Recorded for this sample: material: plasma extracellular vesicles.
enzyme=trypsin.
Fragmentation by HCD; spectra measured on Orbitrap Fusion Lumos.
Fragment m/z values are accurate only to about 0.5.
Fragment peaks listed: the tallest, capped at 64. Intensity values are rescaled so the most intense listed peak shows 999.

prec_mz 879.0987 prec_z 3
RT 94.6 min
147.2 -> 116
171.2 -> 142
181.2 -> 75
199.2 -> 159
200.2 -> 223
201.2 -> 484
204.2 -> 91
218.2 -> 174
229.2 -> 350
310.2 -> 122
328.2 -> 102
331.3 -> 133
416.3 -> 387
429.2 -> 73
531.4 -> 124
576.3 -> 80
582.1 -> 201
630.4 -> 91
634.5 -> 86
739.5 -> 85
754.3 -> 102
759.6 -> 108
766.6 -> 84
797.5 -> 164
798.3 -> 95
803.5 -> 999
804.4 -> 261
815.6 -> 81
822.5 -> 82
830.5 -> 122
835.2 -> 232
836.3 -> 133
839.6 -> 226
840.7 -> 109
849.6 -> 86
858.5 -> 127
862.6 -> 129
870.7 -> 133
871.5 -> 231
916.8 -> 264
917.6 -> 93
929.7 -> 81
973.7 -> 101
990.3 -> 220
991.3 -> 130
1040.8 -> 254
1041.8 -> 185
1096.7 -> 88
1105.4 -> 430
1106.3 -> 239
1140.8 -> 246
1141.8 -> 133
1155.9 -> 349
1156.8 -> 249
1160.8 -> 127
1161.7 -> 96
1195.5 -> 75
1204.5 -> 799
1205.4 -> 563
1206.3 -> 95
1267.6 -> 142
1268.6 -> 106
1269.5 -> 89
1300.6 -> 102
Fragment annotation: [(147.2, "y1"), (218.2, "y2"), (331.3, "y3"), (531.4, "y5"), (630.4, "y6"), (759.6, "y7"), (929.7, "y9"), (1140.8, "y11"), (835.2, "y15^2"), (916.8, "y16^2"), (990.3, "y17^2"), (1040.8, "y18^2"), (1105.4, "y19^2"), (1155.9, "y20^2"), (1204.5, "y21^2"), (229.2, "b2"), (200.2, "y2-H2O"), (739.5, "b12-H2O^2"), (201.2, "a2"), (1141.8, "y11+i")]
Top hit: VEPTETFYYIDDPNGLEVSIIAK with a sodium ion in place of a proton (+21.982 Da) (unlocalised) (90%)
Neutral mass: 2634.274 Da